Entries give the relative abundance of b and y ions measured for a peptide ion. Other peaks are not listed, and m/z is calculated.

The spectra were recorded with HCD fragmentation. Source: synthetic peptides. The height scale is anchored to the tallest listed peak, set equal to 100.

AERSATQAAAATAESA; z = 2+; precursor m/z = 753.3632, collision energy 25
201.087; 17 b2
377.167; 17 y4
408.204; 13 b8++
443.723; 35 b9++
479.241; 43 b10++
515.257; 14 b5
549.251; 19 y6
616.305; 13 b6
620.289; 20 y7
691.326; 19 y8
708.839; 22 b15++
744.363; 84 b7
815.401; 43 b8
886.438; 81 b9
957.475; 100 b10
1129.560; 45 b12

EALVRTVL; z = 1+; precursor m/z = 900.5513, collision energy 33
201.087; 59 b2
314.171; 97 b3
413.239; 27 b4
488.319; 21 y4
569.341; 71 b5
587.388; 15 y5
670.388; 35 b6
769.457; 43 b7
771.509; 100 y7

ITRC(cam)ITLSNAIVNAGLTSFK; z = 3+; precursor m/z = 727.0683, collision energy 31
147.113; 18 y1
186.124; 2 b3++
215.139; 10 b2
294.181; 8 y2
373.205; 4 b6++
381.213; 14 y3
429.747; 8 b7++
473.263; 7 b8++
482.261; 17 y4
530.284; 24 b9++
531.271; 4 b4
565.803; 95 b10++
595.345; 6 y5
622.345; 10 b11++
644.355; 11 b5
652.366; 35 y6
723.404; 25 y7
745.403; 18 b6
764.419; 9 b14++
837.446; 76 y8
858.487; 18 b7
936.515; 100 y9
945.519; 15 b8
1049.599; 34 y10
1059.562; 10 b9
1120.636; 7 y11
1130.599; 44 b10
1243.683; 15 b11

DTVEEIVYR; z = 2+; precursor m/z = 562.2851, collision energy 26
175.119; 7 y1
217.082; 35 b2
275.671; 1 y4++
316.150; 10 b3
338.182; 20 y2
340.192; 1 y5++
404.714; 2 y6++
437.251; 29 y3
445.193; 10 b4
454.248; 20 y7++
504.772; 2 y8++
550.335; 32 y4
574.235; 9 b5
679.377; 57 y5
687.320; 4 b6
786.388; 1 b7
808.420; 100 y6
907.488; 35 y7
949.451; 1 b8
1008.536; 1 y8

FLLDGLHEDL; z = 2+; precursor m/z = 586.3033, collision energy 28
132.102; 2 y1
247.129; 1 y2
261.160; 46 b2
374.244; 2 b3
456.227; 2 y8++
489.271; 2 b4
512.769; 2 y9++
513.230; 16 y4
520.756; 1 b9++
626.314; 2 y5
683.336; 19 y6
796.435; 1 b7
798.363; 39 y7
911.447; 100 y8
925.478; 1 b8
1024.531; 15 y9
1040.505; 3 b9

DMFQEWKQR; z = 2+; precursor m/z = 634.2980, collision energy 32
175.119; 69 y1
247.075; 79 b2
303.178; 37 y2
394.143; 29 b3
431.272; 44 y3
437.730; 14 y6++
511.264; 75 y7++
576.785; 37 y8++
617.352; 80 y4
651.244; 10 b5
746.394; 100 y5
874.453; 67 y6
1021.521; 68 y7